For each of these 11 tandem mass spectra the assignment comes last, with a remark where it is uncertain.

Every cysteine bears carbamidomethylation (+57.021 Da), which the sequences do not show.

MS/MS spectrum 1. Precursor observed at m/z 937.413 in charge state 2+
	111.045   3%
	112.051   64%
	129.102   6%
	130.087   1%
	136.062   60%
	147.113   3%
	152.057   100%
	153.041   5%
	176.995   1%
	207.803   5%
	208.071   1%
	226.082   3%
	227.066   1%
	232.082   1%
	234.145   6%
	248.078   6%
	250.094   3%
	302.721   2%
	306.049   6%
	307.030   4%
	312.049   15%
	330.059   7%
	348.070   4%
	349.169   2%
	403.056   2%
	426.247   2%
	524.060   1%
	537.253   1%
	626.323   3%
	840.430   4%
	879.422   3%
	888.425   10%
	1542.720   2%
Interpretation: RTVS[+79.9663]EAPEAGSTASTDSK
Probability: 60%
Close rivals: RT[+79.9663]VSEAPEAGSTASTDSK [15%]; RTVSEAPEAGS[+79.9663]TASTDSK [10%]; RTVSEAPEAGST[+79.9663]ASTDSK [5%]
Protein's organism: Neurospora crassa
Peak annotations for the first candidate: y1-H2O (129.102); y1-NH3 (130.087); y1 (147.113); y2 (234.145); y3 (349.169); b4-H3PO4 (426.247); y5 (537.253); b6-H3PO4 (626.323); precursor-H3PO4^2 (888.425); b16-H3PO4 (1542.720)

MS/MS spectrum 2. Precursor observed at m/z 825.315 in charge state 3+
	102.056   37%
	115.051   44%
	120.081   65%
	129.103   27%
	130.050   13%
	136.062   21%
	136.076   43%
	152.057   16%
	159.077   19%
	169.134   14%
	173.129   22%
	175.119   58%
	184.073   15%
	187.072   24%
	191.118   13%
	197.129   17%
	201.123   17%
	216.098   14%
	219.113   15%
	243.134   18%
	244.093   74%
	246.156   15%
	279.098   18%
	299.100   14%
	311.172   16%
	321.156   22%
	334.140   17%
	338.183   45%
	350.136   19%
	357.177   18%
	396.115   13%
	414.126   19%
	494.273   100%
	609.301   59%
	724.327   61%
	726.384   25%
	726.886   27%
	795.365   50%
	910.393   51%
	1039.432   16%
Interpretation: GGELYDAFAGGS[+79.9663]DDEDADDGVYR
Probability: 90%
Close rivals: GGELY[+79.9663]DAFAGGSDDEDADDGVYR [5%]
Share of listed intensity explained: 76%
Cleavages seen: 11 of 22
Protein's organism: Neurospora crassa
Peak annotations for the first candidate: E immonium (102.056); b2 (115.051); F immonium (120.081); Y immonium (136.076); int(GE-CO) (159.077); y1 (175.119); int(GE) (187.072); int(AF-CO) (191.118); a3 (216.098); int(AF) (219.113); int(EL) (243.134); b3 (244.093); int(YD) (279.098); y2-NH3 (321.156); int(DAF) (334.140); y2 (338.183); int(YDA) (350.136); b4 (357.177); y4 (494.273); y5 (609.301); y6 (724.327); y7 (795.365); y8 (910.393); y9 (1039.432)

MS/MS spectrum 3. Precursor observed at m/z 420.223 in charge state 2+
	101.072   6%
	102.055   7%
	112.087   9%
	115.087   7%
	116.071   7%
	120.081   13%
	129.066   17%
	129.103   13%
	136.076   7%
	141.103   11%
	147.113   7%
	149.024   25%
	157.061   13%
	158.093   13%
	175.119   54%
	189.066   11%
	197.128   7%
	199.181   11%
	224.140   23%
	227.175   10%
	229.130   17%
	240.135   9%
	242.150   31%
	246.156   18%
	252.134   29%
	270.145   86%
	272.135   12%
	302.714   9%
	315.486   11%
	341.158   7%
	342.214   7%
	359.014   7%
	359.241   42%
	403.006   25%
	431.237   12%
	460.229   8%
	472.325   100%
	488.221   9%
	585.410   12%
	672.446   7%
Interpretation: S[+79.9663]SLLLAR
Probability: 70%
Close rivals: SS[+79.9663]LLLAR [25%]
Protein's organism: Neurospora crassa
Peak annotations for the first candidate: R-NH3 immonium (112.087); b2-H3PO4 (157.061); y1-NH3 (158.093); y1 (175.119); int(LL-CO) (199.181); int(LL) (227.175); y2-NH3 (229.130); y2 (246.156); b3-H3PO4 (270.145); y3-NH3 (342.214); y3 (359.241); y4 (472.325); y5 (585.410); y6 (672.446)

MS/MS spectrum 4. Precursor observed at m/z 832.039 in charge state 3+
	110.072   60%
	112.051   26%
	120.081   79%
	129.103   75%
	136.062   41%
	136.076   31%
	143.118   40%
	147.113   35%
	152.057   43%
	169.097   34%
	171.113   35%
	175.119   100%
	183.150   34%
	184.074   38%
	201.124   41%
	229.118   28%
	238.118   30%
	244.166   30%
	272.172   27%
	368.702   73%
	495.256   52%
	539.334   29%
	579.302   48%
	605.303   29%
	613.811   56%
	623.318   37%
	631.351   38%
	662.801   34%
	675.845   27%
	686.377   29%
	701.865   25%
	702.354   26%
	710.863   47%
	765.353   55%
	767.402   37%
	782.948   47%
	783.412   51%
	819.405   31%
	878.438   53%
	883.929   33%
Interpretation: LDLDGHNLPPS[+79.9663]PAPSS[+79.9663]PHNGRR
Probability: 60%
Close rivals: LDLDGHNLPPS[+79.9663]PAPS[+79.9663]SPHNGRR [30%]
Protein's organism: Neurospora crassa
Peak annotations for the first candidate: H immonium (110.072); y1 (175.119); a2 (201.124); b2 (229.118); y6^2 (368.702); y9-H3PO4^2 (495.256); y11-H3PO4^2 (579.302); y12-H3PO4^2 (662.801); b7 (765.353); b8 (878.438)

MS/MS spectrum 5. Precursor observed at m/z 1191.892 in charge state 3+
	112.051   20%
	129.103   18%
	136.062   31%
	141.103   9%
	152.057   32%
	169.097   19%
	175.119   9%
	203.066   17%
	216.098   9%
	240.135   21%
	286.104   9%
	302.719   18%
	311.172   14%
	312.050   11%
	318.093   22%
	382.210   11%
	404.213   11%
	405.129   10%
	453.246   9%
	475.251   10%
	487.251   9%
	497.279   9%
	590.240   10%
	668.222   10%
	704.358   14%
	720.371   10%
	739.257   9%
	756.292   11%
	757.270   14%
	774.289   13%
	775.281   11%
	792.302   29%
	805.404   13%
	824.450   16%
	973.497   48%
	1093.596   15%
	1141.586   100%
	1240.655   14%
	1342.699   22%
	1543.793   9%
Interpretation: SDDSTTNAPAAAAAS[+79.9663]PTPAAEKEVVPAPATTQAGEAK
Probability: 55%
Close rivals: SDDSTTNAPAAAAASPT[+79.9663]PAAEKEVVPAPATTQAGEAK [35%]
Protein's organism: Neurospora crassa
Peak annotations for the first candidate: y1-H2O (129.103); int(AP-CO) (141.103); int(AP) (169.097); b2 (203.066); int(TN) (216.098); int(APA) (240.135); int(APAA) (311.172); b3 (318.093); int(PAAAA) (382.210); y4 (404.213); b4 (405.129); int(PAAAAA) (453.246); y5 (475.251); y10^2 (487.251); y7 (704.358); b8-H2O (774.289); b8-NH3 (775.281); b8 (792.302); y8 (805.404); y10 (973.497); y12 (1141.586); y13 (1240.655); y29-H3PO4^2 (1342.699)

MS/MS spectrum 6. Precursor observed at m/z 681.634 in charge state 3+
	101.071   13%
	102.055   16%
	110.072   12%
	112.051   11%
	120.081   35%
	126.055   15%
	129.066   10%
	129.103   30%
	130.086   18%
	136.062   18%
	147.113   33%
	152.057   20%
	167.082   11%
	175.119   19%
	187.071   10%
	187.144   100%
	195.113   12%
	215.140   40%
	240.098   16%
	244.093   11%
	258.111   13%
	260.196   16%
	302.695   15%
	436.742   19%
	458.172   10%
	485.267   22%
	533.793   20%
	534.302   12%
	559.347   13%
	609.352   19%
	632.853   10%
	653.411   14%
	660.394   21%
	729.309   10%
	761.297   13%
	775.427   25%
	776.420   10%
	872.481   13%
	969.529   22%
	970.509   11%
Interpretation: TLINNDS[+79.9663]ADDDETGEILK
Probability: 90%
Share of listed intensity explained: 38%
Cleavages seen: 6 of 17
Protein's organism: Neurospora crassa
Peak annotations: E immonium (102.055); y1-H2O (129.103); y1-NH3 (130.086); y1 (147.113); y3^2 (187.144); b2 (215.140); y2 (260.196); y5 (559.347); y6 (660.394)

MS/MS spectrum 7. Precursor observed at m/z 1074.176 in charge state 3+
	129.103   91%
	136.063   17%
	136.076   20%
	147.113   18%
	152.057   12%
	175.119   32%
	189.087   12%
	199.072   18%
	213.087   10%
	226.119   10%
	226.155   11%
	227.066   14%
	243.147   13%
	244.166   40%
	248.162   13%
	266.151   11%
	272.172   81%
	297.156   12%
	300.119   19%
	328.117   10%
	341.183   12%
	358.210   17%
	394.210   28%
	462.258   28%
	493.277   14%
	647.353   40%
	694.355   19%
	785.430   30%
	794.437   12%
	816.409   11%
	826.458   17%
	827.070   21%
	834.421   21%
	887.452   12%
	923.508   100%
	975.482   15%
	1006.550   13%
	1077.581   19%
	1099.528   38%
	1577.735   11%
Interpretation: KNS[+79.9663]TLSITSNANNQPPAQVAT[+79.9663]PPAQQQVR
Probability: 35%
Close rivals: KNSTLS[+79.9663]ITSNANNQPPAQVAT[+79.9663]PPAQQQVR [25%]; KNST[+79.9663]LSITSNANNQPPAQVAT[+79.9663]PPAQQQVR [15%]; KNSTLSITS[+79.9663]NANNQPPAQVAT[+79.9663]PPAQQQVR [10%]
Peak annotations for the first candidate: y1 (175.119); b2-NH3 (226.119); b2 (243.147); int(PPA) (266.151); int(PAQ) (297.156); int(QPPA) (394.210); y8^2 (462.258); int(PPAQV) (493.277); y15-H3PO4^2 (785.430); y7 (826.458); y15^2 (834.421); y8 (923.508); y9-H3PO4 (1006.550); y10-H3PO4 (1077.581)

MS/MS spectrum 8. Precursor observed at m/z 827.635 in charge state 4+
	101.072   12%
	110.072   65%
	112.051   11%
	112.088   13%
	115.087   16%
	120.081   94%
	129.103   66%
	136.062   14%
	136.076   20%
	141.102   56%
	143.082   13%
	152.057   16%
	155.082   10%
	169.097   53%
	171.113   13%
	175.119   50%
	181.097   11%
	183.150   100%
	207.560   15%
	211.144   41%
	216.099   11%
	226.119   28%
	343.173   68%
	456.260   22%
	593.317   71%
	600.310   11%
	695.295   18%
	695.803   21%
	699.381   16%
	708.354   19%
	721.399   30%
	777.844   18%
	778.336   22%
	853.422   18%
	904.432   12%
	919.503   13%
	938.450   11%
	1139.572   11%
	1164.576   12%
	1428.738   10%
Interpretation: PAPIEEGS[+79.9663]NTPGRQSPGHHIELVDDHPSPR picked at isotope +1
Probability: 60%
Peak annotations: Q immonium (101.072); H immonium (110.072); R-NH3 immonium (112.088); a2 (141.102); b2 (169.097); y1 (175.119); y4 (456.260); y5 (593.317); y6 (708.354); y15^2 (853.422); y8-H2O (904.432); y10 (1164.576)

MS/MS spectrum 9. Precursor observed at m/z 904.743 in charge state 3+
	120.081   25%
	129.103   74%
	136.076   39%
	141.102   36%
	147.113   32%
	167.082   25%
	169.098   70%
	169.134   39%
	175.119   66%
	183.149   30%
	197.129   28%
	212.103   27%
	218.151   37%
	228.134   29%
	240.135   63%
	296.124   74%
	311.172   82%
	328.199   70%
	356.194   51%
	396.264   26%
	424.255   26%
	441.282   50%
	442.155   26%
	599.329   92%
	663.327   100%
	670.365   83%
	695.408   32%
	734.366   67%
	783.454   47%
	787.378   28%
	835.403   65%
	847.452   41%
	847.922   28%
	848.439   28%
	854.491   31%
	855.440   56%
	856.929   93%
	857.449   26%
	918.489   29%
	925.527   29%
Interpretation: S[+79.9663]VPSEPST[+79.9663]PVAASNPAAAAIAGVM[+15.9949]ANR
Probability: 15%
Close rivals: S[+79.9663]VPSEPS[+79.9663]TPVAASNPAAAAIAGVM[+15.9949]ANR [10%]; S[+79.9663]VPSEPSTPVAAS[+79.9663]NPAAAAIAGVM[+15.9949]ANR [10%]; S[+79.9663]VPS[+79.9663]EPSTPVAASNPAAAAIAGVM[+15.9949]ANR [10%]
Peak annotations for the first candidate: b2-H3PO4 (169.098); y1 (175.119); y6-CH4SO (599.329); y6 (663.327); y7-CH4SO (670.365); y7 (734.366); y8-CH4SO (783.454); y8 (847.452); y9-CH4SO (854.491); y9 (918.489); y10-CH4SO (925.527)

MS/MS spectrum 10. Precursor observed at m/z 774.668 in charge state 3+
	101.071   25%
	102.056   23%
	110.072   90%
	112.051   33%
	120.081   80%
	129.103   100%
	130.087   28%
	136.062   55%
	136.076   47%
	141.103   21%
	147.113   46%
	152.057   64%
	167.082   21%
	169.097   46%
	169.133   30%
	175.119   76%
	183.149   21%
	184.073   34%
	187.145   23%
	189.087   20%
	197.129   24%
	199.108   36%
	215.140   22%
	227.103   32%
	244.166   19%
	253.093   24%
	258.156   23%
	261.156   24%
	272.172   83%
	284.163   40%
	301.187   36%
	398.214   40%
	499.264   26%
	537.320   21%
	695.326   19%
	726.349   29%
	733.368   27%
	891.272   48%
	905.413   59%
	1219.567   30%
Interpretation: RTS[+79.9663]S[+79.9663]NGQLVGSGIGDYATHGGK
Probability: 75%
Close rivals: RT[+79.9663]SS[+79.9663]NGQLVGSGIGDYATHGGK [5%]; RT[+79.9663]S[+79.9663]SNGQLVGSGIGDYATHGGK [5%]
Protein's organism: Neurospora crassa
Peak annotations for the first candidate: Q immonium (101.071); H immonium (110.072); y1-H2O (129.103); y1-NH3 (130.087); Y immonium (136.076); y1 (147.113); b2 (258.156); y3 (261.156); y4 (398.214); y5 (499.264); y7 (733.368); b7 (891.272); y9 (905.413); y13 (1219.567)

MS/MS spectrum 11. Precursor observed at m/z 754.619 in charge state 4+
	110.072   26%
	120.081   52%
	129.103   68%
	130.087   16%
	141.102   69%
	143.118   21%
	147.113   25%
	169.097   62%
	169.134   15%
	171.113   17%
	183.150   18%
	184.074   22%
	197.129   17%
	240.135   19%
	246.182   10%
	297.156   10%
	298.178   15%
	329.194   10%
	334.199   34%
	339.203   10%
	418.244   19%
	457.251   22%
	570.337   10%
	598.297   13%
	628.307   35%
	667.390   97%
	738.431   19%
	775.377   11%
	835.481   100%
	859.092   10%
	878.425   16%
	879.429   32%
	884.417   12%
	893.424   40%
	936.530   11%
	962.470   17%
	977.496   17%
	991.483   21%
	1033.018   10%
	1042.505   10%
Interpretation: S[+79.9663]SRVTDFPTEDDRPSLPVTPAPIQGPR
Probability: 40%
Close rivals: SS[+79.9663]RVTDFPTEDDRPSLPVTPAPIQGPR [30%]; SSRVT[+79.9663]DFPTEDDRPSLPVTPAPIQGPR [15%]
Protein's organism: Neurospora crassa
Peak annotations for the first candidate: F immonium (120.081); int(PA-CO) (141.102); int(PA) (169.097); int(PV-CO) (169.134); int(PV) (197.129); int(PSL) (298.178); y3 (329.194); y6^2 (334.199); int(PIQ) (339.203); y8^2 (418.244); y4 (457.251); y5 (570.337); b6-H3PO4 (628.307); y6 (667.390); y7 (738.431); b7-H3PO4 (775.377); y8 (835.481); b16-H3PO4^2 (893.424); y9 (936.530); b18-H3PO4^2 (991.483)

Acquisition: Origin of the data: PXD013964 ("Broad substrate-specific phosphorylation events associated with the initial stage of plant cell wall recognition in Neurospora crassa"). This sample is of Neurospora crassa origin. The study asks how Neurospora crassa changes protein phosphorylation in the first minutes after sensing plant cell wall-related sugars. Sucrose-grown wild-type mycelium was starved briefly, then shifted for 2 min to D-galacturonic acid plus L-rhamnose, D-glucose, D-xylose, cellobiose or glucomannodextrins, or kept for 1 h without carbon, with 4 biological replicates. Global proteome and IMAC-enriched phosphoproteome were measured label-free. The enzyme used for digestion was trypsin. The measurements were made on Q Exactive.